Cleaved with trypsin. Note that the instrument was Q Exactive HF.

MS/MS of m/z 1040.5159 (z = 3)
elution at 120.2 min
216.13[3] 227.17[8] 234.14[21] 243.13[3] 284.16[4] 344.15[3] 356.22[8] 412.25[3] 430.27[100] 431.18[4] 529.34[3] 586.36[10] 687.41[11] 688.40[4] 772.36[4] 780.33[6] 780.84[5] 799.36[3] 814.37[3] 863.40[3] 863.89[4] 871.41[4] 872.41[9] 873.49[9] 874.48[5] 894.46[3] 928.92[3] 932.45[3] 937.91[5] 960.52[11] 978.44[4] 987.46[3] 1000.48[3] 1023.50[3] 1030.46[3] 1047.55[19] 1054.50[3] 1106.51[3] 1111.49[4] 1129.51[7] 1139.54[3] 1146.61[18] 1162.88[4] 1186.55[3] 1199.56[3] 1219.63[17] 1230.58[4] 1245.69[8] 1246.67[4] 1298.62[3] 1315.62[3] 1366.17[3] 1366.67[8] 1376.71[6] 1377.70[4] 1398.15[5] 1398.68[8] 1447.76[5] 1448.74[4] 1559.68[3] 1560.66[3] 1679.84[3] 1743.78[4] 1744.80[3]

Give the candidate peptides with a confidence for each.
  EKQGQENSEVSVEDIAMVVSSWTGVPVSK, 99%

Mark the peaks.
y2-H2O 216.13; y2 234.14; internal PVS 284.16; internal VED 344.15; y4-H2O 412.25; y4 430.27; internal SVED 431.18; y5 529.34; y6 586.36; y7 687.41; b14 2+ 780.33; b7 814.37; b16-H2O 2+ 863.40; b16-NH3 2+ 863.89; b16 2+ 872.41; y8 873.49; y17-NH3 2+ 894.46; b17-H2O 2+ 928.92; b17 2+ 937.91; y9 960.52; b18-H2O 2+ 978.44; b18 2+ 987.46; b9 1030.46; y10 1047.55; b10-H2O 1111.49; b10 1129.51; y11 1146.61; y12 1245.69; b12 1315.62; y13 1376.71; y14 1447.76; b14 1559.68; b16 1743.78

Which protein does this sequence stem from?
ClpC (BATR1942_19040, A0ABN3ZFB9), residues 462 to 490.

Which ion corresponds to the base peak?
m/z 430.27 is identified as y4, representing the last 4 residues (PVSK), charge 1+.

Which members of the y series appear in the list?
y2, y4, y5, y6, y7, y8, y9, y10, y11, y12, y13 and y14.

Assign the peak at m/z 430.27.
The peak at m/z 430.27 belongs to y4, i.e. the last 4 residues (PVSK), charge 1+.